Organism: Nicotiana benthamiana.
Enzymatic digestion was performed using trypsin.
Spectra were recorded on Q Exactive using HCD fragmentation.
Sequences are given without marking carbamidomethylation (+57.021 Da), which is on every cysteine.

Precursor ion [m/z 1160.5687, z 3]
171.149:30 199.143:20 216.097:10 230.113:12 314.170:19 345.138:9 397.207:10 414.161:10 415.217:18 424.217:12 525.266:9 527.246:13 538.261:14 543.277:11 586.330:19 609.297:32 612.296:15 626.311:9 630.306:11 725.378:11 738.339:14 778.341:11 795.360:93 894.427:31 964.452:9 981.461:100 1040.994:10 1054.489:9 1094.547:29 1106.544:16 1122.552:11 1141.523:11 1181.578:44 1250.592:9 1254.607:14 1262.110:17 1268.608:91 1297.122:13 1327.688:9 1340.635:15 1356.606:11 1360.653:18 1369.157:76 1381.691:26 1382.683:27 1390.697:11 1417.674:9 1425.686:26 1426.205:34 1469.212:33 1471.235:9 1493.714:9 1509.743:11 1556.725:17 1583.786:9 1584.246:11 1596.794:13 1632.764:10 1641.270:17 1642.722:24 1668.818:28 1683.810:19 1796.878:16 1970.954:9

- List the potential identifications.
  VVDTQSIGSAYDRYLQSSQLSSLSVGEANNYK (near certain)

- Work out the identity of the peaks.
  424.217 -> y3, 538.261 -> y4, 609.297 -> y5, 738.339 -> y6, 795.360 -> y7, 894.427 -> y8, 981.461 -> y9, 1094.547 -> y10, 1181.578 -> y11, 1268.608 -> y12, 1381.691 -> y13, 1509.743 -> y14, 1596.794 -> y15, 1683.810 -> y16, 1122.552 -> y20++, 1297.122 -> y23++, 1340.635 -> y24++, 1369.157 -> y25++, 1425.686 -> y26++, 1469.212 -> y27++, 1641.270 -> y30++, 199.143 -> b2, 314.170 -> b3, 415.217 -> b4, 543.277 -> b5, 630.306 -> b6, 1668.818 -> b15, 1796.878 -> b16, 1970.954 -> b18, 1106.544 -> b20++, 778.341 -> y7-NH3, 1250.592 -> y12-H2O, 1360.653 -> y25-NH3++, 1632.764 -> y30-NH3++, 397.207 -> b4-H2O, 525.266 -> b5-H2O, 612.296 -> b6-H2O, 725.378 -> b7-H2O, 1040.994 -> b19-H2O++, 171.149 -> a2, 216.097 -> int(QS), 230.113 -> int(TQ), 345.138 -> int(DTQ), 1382.683 -> y13 isotope

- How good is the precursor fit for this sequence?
  Compared with the calculated m/z (1160.5690), the error amounts to -0.3 ppm.

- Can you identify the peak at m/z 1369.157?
  At m/z 1369.157 the ion is y25++, which denotes the last 25 residues (GSAYDRYLQSSQLSSLSVGEANNYK), charge 2+.

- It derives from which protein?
  Uncharacterized protein LOC104218542 (LOC104218542, A0A1U7VR03, Nicotiana sylvestris), residues 58 to 89 (other genes whose proteins hold it: 2).

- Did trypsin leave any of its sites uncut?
  1 (after R13).